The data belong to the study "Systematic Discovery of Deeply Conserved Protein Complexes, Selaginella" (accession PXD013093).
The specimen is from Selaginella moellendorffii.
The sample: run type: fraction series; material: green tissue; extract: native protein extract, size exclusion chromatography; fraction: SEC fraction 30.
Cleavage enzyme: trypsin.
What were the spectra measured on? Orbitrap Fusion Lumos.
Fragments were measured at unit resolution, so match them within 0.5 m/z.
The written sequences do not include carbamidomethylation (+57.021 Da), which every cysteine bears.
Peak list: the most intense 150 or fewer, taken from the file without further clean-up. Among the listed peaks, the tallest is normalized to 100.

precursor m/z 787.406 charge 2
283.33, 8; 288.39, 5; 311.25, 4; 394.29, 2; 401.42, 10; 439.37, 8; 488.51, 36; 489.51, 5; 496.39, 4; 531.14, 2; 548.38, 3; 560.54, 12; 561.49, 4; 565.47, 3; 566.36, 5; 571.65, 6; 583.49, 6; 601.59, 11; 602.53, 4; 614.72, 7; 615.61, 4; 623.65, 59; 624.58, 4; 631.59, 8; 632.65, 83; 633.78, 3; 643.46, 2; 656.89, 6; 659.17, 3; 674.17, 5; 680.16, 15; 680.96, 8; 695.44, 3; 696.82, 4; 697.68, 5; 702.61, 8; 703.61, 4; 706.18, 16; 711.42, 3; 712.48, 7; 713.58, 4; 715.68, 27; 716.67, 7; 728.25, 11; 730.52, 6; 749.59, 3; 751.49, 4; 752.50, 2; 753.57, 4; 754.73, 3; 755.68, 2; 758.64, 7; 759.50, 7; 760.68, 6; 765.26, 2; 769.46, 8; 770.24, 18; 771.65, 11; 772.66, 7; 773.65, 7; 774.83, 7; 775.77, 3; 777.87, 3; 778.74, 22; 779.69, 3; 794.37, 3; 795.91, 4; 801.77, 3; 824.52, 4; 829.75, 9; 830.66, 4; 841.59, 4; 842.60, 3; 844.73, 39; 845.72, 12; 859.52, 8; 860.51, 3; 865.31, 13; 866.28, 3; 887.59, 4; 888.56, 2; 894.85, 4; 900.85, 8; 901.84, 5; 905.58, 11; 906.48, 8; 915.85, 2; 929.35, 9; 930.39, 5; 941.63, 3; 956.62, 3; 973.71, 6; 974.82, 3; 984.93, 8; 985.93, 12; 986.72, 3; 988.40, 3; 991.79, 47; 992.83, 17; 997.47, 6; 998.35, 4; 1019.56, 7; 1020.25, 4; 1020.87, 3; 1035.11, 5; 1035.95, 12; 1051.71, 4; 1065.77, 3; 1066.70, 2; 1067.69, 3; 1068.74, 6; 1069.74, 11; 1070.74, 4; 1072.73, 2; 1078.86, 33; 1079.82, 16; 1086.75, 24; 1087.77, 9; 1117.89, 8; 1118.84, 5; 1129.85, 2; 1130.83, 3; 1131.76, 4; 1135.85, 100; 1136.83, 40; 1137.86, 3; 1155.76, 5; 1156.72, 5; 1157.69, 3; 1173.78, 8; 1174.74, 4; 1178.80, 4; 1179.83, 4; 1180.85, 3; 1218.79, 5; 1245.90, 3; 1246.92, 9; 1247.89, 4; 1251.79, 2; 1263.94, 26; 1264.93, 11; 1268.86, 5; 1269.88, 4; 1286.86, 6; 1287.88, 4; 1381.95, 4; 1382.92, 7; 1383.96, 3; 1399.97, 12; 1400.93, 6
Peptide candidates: {"YFQGSFENLSLIR": "99%"}
Modified residues: none
Elemental formula: C73H108N18O21
Theoretical neutral mass: 1572.7936 Da
Matched intensity: 63%
Backbone bonds with an ion: 12 of 12
Organism: Selaginella moellendorffii
Precursor neutral mass: 1572.797 Da
Stretches of unproven order: none
Annotation:
a2+ 283.33
y2+ 288.39
y3+ 401.42
b3+ 439.37
y4+ 488.51
y4+ isotope 489.51
b4+ 496.39
b5-H2O+ 565.47
b5-NH3+ 566.36
b5+ 583.49
y5+ 601.59
y5+ isotope 602.53
y11-H2O++ 623.65
y11++ 632.65
y6-H2O+ 697.68
y12++ 706.18
b6-H2O+ 712.48
y6+ 715.68
y6+ isotope 716.67
b6+ 730.52
precursor-H2O++ 778.74
b7-H2O+ 841.59
y7+ 844.73
y7+ isotope 845.72
b7+ 859.52
b7+ isotope 860.51
b8-NH3+ 956.62
y8+ 991.79
y8+ isotope 992.83
b9-H2O+ 1068.74
b9-NH3+ 1069.74
b9-NH3+ isotope 1070.74
y9+ 1078.86
y9+ isotope 1079.82
b9+ 1086.75
b9+ isotope 1087.77
y10-H2O+ 1117.89
y10+ 1135.85
y10+ isotope 1136.83
b10-H2O+ 1155.76
b10+ 1173.78
b10+ isotope 1174.74
y11-H2O+ 1245.90
y11-NH3+ 1246.92
y11-NH3+ isotope 1247.89
y11+ 1263.94
y11+ isotope 1264.93
b11-H2O+ 1268.86
b11+ 1286.86
b11+ isotope 1287.88
b12-H2O+ 1381.95
b12-NH3+ 1382.92
b12-NH3+ isotope 1383.96
b12+ 1399.97
b12+ isotope 1400.93